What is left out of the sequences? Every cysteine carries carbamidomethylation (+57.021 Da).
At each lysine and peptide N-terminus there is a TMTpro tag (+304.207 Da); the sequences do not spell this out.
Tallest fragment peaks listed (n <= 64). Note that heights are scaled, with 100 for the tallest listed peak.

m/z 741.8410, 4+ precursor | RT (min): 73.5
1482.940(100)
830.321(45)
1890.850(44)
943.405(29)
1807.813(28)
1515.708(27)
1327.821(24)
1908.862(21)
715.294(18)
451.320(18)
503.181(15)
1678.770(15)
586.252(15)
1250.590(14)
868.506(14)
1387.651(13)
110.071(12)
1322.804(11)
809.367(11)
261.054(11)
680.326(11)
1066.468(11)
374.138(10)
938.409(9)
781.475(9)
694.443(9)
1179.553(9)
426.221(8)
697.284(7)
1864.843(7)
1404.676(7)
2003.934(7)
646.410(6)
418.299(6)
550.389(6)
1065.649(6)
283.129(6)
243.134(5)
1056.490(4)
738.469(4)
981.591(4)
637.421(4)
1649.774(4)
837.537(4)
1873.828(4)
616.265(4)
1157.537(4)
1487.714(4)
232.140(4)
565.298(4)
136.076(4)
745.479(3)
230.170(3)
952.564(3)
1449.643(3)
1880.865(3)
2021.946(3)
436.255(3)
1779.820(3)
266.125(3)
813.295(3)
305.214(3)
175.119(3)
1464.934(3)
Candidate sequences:
* MEDEEQLAHQYETIIDECGHGR: 99%
Modifications: only the fixed ones | Backbone bonds with an ion: 20 of 21 | Protein match: Synaptic vesicle glycoprotein 2B (Sv2b, Q63564) | Protein's organism: Rattus norvegicus | Neutral mass: 2963.335 Da | Order not shown by the fragments: G19-H20
Fragment ions: 830.321: y_7 | 1890.850: b_13-H2O | 943.405: y_8 | 1807.813: b_12 | 1515.708: b_10 | 1908.862: b_13 | 715.294: y_6 | 1678.770: b_11 | 586.252: y_5 | 1250.590: b_8 | 1387.651: b_9 | 110.071: immonium H | 809.367: b_4 | 680.326: b_3 | 1066.468: b_6 | 938.409: b_5 | 1179.553: b_7 | 426.221: y_4 | 697.284: y_6-H2O | 2003.934: b_14-H2O | 1056.490: y_9 | 1157.537: y_10 | 1487.714: a_10 | 232.140: y_2 | 565.298: b_2 | 136.076: immonium Y | 1449.643: y_12 | 1880.865: y_16-H2O | 2021.946: b_14 | 436.255: b_1 | 1779.820: a_12 | 266.125: int HQ | 813.295: y_7-NH3 | 305.214: cleaved tag | 175.119: y_1

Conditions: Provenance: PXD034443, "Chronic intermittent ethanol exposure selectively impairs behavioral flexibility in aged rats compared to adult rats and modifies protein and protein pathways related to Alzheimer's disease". Species sampled: Rattus norvegicus. Experimental condition: material: hippocampus; time: young adult (8 weeks old at start); tmt mix: ethanol gavage and water gavage rats; fraction: 12. Proteolysis: trypsin. Which instrument? Q Exactive HF.